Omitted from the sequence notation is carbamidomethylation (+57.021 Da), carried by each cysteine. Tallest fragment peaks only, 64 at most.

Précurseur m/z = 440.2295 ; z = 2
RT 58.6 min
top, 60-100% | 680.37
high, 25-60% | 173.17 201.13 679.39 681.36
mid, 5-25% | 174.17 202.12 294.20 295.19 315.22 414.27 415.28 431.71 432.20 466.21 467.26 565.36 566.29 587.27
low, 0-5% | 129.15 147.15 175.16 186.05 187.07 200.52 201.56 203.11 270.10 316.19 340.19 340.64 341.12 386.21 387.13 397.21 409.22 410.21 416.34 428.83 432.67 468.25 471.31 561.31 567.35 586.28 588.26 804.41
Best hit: SLNVGDFK - firm
Mods: none | Chemical formula: C39H62N10O13 | Calculated mass: 878.4498 Da | Share of listed intensity explained: 42% | Protein's organism: Prymnesium parvum | Precursor neutral mass: 878.444 Da
Identified fragments:
m/z 147.15: y1
m/z 173.17: a2
m/z 201.13: b2
m/z 294.20: y2
m/z 315.22: b3
m/z 386.21: a4
m/z 409.22: y3
m/z 414.27: b4
m/z 432.20: p-NH3^2
m/z 466.21: y4
m/z 471.31: b5
m/z 565.36: y5
m/z 586.28: b6
m/z 679.39: y6

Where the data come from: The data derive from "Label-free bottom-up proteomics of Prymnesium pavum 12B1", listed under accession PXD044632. This one is from Prymnesium parvum. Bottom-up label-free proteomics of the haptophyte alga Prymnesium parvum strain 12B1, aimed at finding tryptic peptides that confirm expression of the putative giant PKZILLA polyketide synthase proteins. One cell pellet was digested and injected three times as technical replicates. Conditions of this sample: strain: 12B1; material: lyophilized cell pellet; extract: tryptic peptides (urea/SDS lysate). Digestion protease: trypsin. Acquired on Orbitrap Fusion with CID. Fragment m/z values are accurate only to about 0.5.